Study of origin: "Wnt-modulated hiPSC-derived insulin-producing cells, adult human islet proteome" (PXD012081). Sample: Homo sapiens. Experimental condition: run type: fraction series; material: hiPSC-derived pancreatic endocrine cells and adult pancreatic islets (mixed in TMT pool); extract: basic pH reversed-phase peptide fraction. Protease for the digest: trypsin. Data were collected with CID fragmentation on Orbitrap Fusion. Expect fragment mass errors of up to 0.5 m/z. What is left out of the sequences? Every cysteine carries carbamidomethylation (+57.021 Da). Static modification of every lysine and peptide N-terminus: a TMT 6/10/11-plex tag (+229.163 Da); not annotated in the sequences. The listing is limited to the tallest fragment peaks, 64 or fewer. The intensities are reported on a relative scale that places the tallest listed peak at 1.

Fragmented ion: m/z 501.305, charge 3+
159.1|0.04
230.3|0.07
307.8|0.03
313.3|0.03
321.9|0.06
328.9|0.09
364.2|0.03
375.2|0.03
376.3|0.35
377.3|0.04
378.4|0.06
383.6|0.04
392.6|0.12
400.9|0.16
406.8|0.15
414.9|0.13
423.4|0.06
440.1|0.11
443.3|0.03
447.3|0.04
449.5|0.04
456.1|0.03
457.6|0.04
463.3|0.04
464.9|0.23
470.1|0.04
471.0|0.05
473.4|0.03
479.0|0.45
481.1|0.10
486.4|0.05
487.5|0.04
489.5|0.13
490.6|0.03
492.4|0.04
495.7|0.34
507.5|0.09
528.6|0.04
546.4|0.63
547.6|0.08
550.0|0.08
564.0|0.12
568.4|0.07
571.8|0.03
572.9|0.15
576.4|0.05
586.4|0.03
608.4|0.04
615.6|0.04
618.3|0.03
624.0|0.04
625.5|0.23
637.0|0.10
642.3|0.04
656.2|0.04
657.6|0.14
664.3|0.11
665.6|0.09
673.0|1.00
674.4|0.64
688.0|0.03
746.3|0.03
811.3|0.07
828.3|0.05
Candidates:
* RAQGWQGLK, almost certain
Mods: only the fixed ones | Share of listed intensity explained: 43% | Cleavages seen: 5 of 8 | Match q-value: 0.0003 | Source protein: Peptidyl-prolyl cis-trans isomerase D (PPID, Q08752) | Position in protein: 313-321 | Protein's organism: Homo sapiens
Labelled peaks:
imm W 159.1
b4++ 321.9
y1+ 376.3
y1+ 13C 377.3
b5++ 414.9
b6++ 479.0
y2+ 489.5
y2+ 13C 490.6
precursor-H2O+++ 495.7
b7++ 507.5
y3+ 546.4
y3+ 13C 547.6
b8++ 564.0
b3-NH3+ 568.4
b4+ 642.3
y4+ 674.4